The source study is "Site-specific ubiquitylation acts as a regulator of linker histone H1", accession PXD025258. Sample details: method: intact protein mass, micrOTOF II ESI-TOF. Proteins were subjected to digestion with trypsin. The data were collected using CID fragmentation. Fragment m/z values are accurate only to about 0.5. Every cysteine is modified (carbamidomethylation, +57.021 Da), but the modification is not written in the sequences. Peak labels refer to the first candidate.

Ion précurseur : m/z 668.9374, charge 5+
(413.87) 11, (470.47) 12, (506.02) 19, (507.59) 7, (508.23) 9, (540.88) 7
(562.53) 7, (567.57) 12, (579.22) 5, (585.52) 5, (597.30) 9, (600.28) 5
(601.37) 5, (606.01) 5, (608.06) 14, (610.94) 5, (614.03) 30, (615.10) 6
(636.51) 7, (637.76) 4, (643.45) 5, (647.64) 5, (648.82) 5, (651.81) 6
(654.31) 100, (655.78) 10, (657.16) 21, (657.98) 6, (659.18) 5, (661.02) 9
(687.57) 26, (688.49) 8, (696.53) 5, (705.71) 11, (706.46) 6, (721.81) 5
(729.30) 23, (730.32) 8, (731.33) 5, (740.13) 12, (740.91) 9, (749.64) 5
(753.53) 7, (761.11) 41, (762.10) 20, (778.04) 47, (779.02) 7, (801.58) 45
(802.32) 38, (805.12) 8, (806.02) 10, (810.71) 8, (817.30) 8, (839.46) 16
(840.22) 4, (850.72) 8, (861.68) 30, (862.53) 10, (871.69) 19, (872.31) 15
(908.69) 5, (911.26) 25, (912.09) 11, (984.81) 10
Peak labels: 614.03 = y10²⁺ | 687.57 = y11²⁺ +F | 761.11 = y12²⁺ +F | 778.04 = y19³⁺ | 801.58 = y20³⁺ +A | 871.69 = y22³⁺ +PL | 600.28 = b5 | 729.30 = b6 +E | 413.87 = b7²⁺ +P | 470.47 = b8²⁺ +L | 506.02 = b9²⁺ +A | 805.12 = b14²⁺ | 861.68 = b15²⁺ +I | 911.26 = b16²⁺ +V | 984.81 = b17²⁺ +F | 806.02 = b21³⁺ | 730.32 = b6 isotope
Hits:
  RCPADEPLAIMKPEIVFFGENLPEQFHR (99%)
Modified residues: only the fixed ones | Theoretical neutral mass: 3339.6533 Da | Mass error: -0.8 ppm | Intensity explained: 42% | Cleavages seen: 11 of 27 | Termini: one end was not made by the enzyme | Order not fixed by the main ion series: R1-D5, I10-E14, G19-N21, L22-R28